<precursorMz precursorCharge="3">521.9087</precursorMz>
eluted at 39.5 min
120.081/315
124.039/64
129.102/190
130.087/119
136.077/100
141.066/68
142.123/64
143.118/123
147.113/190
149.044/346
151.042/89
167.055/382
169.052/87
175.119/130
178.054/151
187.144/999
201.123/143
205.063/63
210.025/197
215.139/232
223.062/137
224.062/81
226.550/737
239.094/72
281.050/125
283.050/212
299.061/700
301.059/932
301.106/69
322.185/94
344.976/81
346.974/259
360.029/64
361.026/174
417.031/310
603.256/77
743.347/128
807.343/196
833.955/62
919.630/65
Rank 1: TLADINEGFGDM[Oxidation]HK, probability 0.90
Modifications: oxidation on M12; Chemical formula: C66H102N18O24S; Monoisotopic mass: 1562.7035 Da; Error: +0.5 ppm; Share of listed intensity explained: 28%; Bonds covered: 4 of 13; Order not fixed by the main ion series: T1-L2, A3-E7, G8-F9, G10-H13
Explained peaks: {"a_2": 187.144, "imm. F": 120.081, "b_2": 215.139, "y_7": 807.343, "y_1": 147.113, "y_1-H2O": 129.102, "y_7-CH4SO": 743.347, "y_1-NH3": 130.087, "y_5": 603.256}

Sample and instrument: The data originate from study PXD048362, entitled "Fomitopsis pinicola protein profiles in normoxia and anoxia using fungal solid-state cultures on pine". This sample is of Fomitopsis pinicola origin. Peptides were produced with trypsin as the protease. Measurements were performed with Orbitrap Exploris 480 as the instrument.